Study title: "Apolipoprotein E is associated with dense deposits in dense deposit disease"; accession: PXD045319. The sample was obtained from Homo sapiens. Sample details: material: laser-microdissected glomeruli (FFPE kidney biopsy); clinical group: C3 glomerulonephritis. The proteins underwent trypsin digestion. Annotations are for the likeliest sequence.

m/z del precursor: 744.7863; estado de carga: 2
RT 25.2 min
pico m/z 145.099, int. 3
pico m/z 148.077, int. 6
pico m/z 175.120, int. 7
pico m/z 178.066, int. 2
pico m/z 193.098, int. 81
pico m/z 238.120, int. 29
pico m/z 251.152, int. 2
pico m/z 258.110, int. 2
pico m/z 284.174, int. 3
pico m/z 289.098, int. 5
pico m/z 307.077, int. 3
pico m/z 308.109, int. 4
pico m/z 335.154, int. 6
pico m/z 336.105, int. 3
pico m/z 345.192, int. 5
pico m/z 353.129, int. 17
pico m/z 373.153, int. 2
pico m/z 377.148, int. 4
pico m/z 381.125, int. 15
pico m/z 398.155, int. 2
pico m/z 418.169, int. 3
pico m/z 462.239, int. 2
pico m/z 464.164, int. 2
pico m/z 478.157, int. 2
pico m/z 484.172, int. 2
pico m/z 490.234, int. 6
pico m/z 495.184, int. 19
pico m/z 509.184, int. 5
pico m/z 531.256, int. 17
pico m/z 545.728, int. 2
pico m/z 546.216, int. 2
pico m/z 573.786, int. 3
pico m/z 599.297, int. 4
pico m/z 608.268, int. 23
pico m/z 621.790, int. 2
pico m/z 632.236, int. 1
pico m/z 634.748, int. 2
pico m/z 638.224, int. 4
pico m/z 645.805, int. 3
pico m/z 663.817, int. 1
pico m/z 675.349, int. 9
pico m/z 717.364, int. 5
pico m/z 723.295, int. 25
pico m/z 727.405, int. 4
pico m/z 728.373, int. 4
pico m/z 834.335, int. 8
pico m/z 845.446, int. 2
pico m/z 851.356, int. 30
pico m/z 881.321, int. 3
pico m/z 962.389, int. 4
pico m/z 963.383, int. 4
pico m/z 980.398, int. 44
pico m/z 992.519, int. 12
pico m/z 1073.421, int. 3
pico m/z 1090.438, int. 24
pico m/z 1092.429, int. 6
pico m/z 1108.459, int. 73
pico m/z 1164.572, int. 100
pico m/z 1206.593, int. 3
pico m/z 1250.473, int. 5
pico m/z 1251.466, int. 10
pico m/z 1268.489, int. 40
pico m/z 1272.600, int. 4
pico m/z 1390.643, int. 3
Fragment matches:
ion	m/z
y1	175.120
a1	193.098
int QE	258.110
int C[+57.0215]Q	289.098
y2	335.154
a2	353.129
b2	381.125
y3-17	478.157
y3	495.184
b3	509.184
y8-18(2+)	545.728
y8-17(2+)	546.216
y4	608.268
y9(2+)	634.748
b4	638.224
y5	723.295
y6-17	834.335
y6	851.356
b6	881.321
y7-18	962.389
y7	980.398
y8-18	1090.438
y8	1108.459
y9-18	1250.473
y9-17	1251.466
y9	1268.489
Match: [+57.0215]-YC[+57.0215]QEQDLC[+57.0215]C[+57.0215]R
Estimated confidence: 85%
PTMs: carbamidomethylation on the N-terminus, carbamidomethylation on C2, carbamidomethylation on C8 and carbamidomethylation on C9 | Elemental formula: C57H89N19O22S3 | Mass error: -0.8 ppm | Intensity explained: 63% | From protein: Tubulointerstitial nephritis antigen-like (TINAGL1, Q9GZM7) | Neutral mass: 1487.558 Da